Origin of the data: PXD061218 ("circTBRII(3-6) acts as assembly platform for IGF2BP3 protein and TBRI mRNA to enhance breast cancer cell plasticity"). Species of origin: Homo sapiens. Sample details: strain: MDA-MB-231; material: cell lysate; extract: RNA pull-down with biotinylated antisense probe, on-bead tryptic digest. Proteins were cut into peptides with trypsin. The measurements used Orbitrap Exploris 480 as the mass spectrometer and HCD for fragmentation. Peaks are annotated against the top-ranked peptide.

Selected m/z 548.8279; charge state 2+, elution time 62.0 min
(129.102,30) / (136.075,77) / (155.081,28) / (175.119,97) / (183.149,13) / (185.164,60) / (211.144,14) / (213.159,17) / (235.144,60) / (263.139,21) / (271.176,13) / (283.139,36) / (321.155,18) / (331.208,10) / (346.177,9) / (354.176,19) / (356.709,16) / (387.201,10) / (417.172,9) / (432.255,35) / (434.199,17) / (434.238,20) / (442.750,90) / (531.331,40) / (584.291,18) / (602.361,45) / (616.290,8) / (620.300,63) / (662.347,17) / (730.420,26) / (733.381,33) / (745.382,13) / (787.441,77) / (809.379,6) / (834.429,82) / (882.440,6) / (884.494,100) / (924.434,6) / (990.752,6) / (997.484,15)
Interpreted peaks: y_1 +R at 175.119, y_3 +GV at 331.208, y_4 +T at 432.255, y_6 +AV at 602.361, y_7 +Q at 730.420, y_8 +G at 787.441, y_9 +P at 884.494, y_9^2+ at 442.750, b_2 +VL at 213.159, y_7-H2O^2+ at 356.709, y_9-NH3^2+ at 434.238, a_2 at 185.164, int. PG at 155.081, int. LP-CO at 183.149, int. LP at 211.144, int. PGQ at 283.139, int. PGQA at 354.176
Candidate: VLPGQAVTGVR
Assignment confidence: 0.99
Elemental formula: C48H85N15O14; Theoretical neutral mass: 1095.6400 Da; Error: +1.1 ppm; Matched intensity: 55%; Bonds covered: 7 of 10; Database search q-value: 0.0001; Protein: Endonuclease 8-like 3 (NEIL3, Q8TAT5); Protein positions: 18-28; Species: Homo sapiens; Order not fixed by the main ion series: V1-L2, A6-V7, G9-V10